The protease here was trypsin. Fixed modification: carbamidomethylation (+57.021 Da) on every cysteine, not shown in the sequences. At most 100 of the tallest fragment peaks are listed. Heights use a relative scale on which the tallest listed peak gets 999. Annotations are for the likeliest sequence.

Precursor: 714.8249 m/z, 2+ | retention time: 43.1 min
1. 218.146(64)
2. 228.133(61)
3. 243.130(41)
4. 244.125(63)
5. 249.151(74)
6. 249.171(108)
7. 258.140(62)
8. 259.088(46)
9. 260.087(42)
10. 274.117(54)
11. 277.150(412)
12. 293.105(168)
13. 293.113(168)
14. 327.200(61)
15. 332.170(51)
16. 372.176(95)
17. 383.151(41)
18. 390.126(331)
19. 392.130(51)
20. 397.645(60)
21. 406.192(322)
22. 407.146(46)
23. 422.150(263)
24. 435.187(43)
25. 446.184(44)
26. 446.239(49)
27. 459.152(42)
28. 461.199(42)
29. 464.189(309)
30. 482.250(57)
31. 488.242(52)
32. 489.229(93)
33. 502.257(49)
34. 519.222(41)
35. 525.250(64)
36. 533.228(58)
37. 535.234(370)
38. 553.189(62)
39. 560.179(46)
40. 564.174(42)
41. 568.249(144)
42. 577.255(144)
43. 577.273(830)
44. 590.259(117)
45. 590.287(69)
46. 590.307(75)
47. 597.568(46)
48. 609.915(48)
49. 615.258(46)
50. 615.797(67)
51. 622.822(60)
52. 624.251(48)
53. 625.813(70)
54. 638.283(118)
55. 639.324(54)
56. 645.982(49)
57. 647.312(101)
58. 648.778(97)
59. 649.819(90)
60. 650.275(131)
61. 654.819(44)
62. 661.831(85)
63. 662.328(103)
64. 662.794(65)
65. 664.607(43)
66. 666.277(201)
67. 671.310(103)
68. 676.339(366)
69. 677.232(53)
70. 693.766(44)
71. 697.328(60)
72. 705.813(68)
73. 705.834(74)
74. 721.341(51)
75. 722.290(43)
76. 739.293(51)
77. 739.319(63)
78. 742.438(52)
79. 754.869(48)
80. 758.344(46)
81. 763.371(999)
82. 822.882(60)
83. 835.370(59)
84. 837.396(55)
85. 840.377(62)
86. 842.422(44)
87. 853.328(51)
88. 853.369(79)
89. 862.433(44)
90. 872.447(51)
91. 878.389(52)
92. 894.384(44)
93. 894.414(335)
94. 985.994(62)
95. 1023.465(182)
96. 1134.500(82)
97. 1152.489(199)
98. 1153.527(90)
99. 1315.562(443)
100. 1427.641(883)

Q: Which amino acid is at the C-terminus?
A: Residue: arginine (R).

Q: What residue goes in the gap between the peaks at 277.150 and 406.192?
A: The interval measures 129.042 and matches glutamate (E), residue mass 129.043.

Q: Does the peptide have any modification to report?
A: Nope.

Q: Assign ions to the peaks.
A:
464.189 y3 +CER
577.273 y4 +L
676.339 y5 +V
763.371 y6 +S
894.414 y7 +M
1023.465 y8 +E
1152.489 y9 +E
1315.562 y10 +Y
277.150 b2 +IY
406.192 b3 +E
535.234 b4 +E
666.277 b5 +M
446.184 y3-H2O
1134.500 y9-H2O
568.249 y9-NH3++
638.283 a5
705.813 p-H2O++
259.088 EE internal
293.113 YE internal
422.150 YEE internal
553.189 YEEM internal

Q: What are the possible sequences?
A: IYEEMSVLCER
Reliability: high, 99%

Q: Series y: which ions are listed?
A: y3, y4, y5, y6, y7, y8, y9 and y10.

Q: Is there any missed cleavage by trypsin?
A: It has none.

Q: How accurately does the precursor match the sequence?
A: With a calculated m/z of 714.8285, the error comes to -5.1 ppm.